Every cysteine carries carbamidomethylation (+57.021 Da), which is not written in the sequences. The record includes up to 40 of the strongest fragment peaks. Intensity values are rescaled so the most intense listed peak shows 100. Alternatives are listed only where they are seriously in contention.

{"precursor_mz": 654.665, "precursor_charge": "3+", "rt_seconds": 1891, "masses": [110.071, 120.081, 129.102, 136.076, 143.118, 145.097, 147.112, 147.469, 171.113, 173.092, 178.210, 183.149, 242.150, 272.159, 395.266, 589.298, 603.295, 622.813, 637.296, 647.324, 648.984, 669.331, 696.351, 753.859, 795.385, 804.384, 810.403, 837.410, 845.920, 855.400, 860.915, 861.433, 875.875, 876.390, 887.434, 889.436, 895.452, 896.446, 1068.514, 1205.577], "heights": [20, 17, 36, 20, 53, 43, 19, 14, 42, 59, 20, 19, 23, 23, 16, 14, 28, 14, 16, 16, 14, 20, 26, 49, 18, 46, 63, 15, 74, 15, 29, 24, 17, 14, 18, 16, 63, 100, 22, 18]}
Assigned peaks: 147.112 (y1 +K), 669.331 (y6), 855.400 (y7 +W), 1068.514 (y9 +NV), 1205.577 (y10 +H), 603.295 (y10^2), 696.351 (y12^2 +SV), 753.859 (y13^2 +D), 804.384 (y14^2 +T), 860.915 (y15^2 +L), 896.446 (y16^2 +A), 171.113 (b2 +AV), 242.150 (b3 +A), 647.324 (b12^2), 129.102 (y1-H2O), 837.410 (y7-H2O), 795.385 (y14-H2O^2), 887.434 (y16-H2O^2), 143.118 (a2), 648.984 (prec-NH3^3), 110.071 (H immonium)
Match: AVALTDSVHNVWHQEAGK [99%]
Molecular formula: C86H132N26O27; Share of listed intensity explained: 54%; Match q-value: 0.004; Termini: one end was not made by the enzyme; Residues the ladder does not order: A1-V2, S7-V8, N10-V11, H13-G17

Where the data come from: Conditions of this sample: run type: standard; material: synthetic tryptic peptide pool. Mass spectrometer Orbitrap Fusion ETD, fragmentation HCD. No biological sample was used; the peptides were synthesised.